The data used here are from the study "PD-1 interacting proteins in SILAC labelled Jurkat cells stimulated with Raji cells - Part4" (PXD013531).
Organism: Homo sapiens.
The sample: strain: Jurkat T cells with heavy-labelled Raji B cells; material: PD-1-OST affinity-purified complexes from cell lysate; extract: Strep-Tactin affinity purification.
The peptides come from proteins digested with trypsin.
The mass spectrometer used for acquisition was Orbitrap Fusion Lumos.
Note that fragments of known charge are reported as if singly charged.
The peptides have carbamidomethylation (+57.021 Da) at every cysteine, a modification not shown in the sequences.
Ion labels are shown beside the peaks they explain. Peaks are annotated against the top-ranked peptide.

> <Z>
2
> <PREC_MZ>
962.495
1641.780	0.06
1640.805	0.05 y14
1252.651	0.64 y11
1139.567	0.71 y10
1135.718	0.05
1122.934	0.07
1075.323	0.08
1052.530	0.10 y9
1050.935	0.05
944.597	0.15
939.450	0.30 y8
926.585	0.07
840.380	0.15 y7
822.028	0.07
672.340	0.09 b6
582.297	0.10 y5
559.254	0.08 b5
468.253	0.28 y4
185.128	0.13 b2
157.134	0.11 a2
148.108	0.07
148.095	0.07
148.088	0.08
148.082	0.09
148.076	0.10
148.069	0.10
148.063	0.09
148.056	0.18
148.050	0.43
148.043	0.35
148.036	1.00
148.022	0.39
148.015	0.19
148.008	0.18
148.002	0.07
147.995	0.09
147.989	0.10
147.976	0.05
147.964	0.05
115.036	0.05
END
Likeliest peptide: AIVDCIISIVEENPESK(+8.01)
ID confidence: 0.99
Lower-ranked matches: none
Modified residues: a heavy SILAC label on K17; Formula: C76[13C]6H138N18[15N]2O30S; Share of listed intensity explained: 39%; Cleavages seen: 10 of 16; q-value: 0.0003; Protein's organism: Homo sapiens; Measured neutral mass: 1922.975 Da; Residues the ladder does not order: A1-I2, D4-C5, P14-K17